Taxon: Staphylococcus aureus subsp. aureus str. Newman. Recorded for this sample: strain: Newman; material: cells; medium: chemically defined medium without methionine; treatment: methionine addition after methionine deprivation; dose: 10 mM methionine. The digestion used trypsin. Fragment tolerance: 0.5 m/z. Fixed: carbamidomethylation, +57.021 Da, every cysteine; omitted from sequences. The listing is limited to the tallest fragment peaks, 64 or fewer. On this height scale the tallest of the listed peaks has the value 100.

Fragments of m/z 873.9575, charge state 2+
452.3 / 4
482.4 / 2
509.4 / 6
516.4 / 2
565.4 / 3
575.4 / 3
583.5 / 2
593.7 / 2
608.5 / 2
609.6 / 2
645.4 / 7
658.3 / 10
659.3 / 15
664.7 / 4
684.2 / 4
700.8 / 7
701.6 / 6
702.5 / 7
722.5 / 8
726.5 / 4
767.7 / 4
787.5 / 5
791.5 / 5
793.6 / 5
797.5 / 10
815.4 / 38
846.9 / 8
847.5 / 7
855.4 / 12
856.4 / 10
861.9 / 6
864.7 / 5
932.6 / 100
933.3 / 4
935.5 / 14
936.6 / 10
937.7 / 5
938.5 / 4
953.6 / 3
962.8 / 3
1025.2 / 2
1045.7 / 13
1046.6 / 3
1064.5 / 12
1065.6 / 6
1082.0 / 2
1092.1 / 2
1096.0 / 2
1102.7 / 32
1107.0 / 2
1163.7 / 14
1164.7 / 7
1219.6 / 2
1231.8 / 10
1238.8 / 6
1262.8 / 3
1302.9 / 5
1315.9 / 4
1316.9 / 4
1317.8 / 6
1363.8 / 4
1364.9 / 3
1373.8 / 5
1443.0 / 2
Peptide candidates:
1. MLEAAEGLPINVGFTGK (firm, 99%)
Mods: none
Molecular formula: C78H127N19O24S
Theoretical neutral mass: 1745.9022 Da
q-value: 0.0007
Protein's organism: Staphylococcus aureus
Measured neutral mass: 1745.900 Da
Residues the ladder does not order: M1-E3, P9-I10, F14-K17
Annotated peaks:
mz,ion
452.3,y4
509.4,y5
608.5,y6
722.5,y7
932.6,y9
1045.7,y10
1102.7,y11
1231.8,y12
1302.9,y13
1373.8,y14
516.4,b5
645.4,b6
702.5,b7
815.4,b8
1238.8,b12
797.5,b8-H2O
787.5,a8
1046.6,y10 iso1